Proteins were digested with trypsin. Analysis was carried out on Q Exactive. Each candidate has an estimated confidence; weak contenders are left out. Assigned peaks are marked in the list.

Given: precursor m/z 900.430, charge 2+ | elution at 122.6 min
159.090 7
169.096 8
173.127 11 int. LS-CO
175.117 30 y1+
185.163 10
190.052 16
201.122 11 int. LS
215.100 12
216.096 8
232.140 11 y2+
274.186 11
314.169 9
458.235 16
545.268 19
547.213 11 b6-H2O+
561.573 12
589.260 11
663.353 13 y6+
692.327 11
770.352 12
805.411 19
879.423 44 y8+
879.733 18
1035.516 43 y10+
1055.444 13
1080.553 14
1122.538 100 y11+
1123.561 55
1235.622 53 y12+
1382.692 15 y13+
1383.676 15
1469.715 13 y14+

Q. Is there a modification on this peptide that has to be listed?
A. None.

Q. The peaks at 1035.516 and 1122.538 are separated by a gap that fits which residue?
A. The peaks are 87.022 apart, matching serine (S) with residue mass 87.032.

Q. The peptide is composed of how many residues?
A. A total of 18 residues.

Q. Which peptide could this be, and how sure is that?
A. ASDGSFLSGVSEFGLNGR
Probability: 0.99